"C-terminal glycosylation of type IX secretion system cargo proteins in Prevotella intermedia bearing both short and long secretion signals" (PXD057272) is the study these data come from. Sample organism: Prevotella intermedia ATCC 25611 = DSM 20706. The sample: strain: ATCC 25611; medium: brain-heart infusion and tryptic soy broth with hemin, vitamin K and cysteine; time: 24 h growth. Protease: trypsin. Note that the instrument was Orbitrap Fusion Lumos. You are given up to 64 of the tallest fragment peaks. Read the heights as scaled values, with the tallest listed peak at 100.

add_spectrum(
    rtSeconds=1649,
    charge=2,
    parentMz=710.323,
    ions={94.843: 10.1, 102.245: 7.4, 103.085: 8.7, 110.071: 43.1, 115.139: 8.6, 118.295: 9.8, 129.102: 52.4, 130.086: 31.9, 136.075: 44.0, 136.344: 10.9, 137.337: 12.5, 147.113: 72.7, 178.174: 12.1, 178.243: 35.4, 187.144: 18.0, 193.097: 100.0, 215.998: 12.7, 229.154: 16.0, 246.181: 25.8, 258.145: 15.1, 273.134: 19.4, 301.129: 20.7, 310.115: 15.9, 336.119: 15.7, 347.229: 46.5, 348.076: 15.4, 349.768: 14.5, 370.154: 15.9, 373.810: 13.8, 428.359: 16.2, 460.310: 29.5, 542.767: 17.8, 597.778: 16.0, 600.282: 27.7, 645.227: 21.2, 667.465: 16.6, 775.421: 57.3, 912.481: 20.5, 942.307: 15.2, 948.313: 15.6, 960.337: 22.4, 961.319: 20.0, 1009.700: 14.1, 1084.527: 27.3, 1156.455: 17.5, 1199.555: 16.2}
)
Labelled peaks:
* 147.11 = y1 +K
* 775.42 = y7
* 912.48 = y8 +H
* 1084.53 = y10 +GN(+0.98)
* 542.77 = y10^2+
* 1199.56 = y11 +D
* 600.28 = y11^2+
* 336.12 = b3 +GYD
* 645.23 = b6 +GN(+0.98)H
* 129.10 = y1-18
* 130.09 = y1-17
* 193.10 = a2
* 310.12 = internal-GN(+0.98)H
* 110.07 = imm. H
* 136.08 = imm. Y
Ranking:
1) GYDGN(+0.98)HGEDITIK (likely)